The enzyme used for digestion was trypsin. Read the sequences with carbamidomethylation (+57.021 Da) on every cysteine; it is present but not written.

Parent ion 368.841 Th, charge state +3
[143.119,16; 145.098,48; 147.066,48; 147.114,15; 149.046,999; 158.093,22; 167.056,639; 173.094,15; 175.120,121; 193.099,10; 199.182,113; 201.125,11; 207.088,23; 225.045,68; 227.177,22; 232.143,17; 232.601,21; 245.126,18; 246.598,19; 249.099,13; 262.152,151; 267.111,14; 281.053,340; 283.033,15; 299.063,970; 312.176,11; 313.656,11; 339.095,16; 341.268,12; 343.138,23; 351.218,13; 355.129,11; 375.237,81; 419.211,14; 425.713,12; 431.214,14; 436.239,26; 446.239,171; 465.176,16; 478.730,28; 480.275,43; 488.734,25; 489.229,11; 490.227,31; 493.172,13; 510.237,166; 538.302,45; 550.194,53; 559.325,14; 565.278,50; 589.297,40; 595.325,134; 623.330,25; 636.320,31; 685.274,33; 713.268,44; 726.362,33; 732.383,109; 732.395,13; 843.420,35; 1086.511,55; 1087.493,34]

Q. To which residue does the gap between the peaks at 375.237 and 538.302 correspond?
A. They sit 163.065 apart, and that matches tyrosine (Y) (residue mass 163.063).

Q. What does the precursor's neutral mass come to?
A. The m/z less the proton mass (1.00728), all multiplied by 3, is 1103.501 Da.

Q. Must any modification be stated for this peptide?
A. Nope.

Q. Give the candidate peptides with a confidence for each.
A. QDEHGYISR
Probability correct: 0.99
Not ruled out: n/a

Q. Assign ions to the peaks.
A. 175.120 y1 | 262.152 y2 | 375.237 y3 | 538.302 y4 | 595.325 y5 | 732.383 y6 | 431.214 y7^2 | 488.734 y8^2 | 158.093 y1-NH3 | 245.126 y2-NH3 | 843.420 y7-H2O | 355.129 b3-H2O | 493.172 b4-NH3 | 246.598 b4-H2O^2 | 550.194 b5-NH3

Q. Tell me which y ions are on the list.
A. y1, y2, y3, y4, y5, y6, y7 and y8.

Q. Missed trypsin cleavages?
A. None.

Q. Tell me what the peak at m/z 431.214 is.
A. m/z 431.214 represents y7^2, namely the last 7 residues (EHGYISR), charge 2+.

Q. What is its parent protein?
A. Heat shock protein beta-1 (HSPB1, P04792), residues 128 to 136.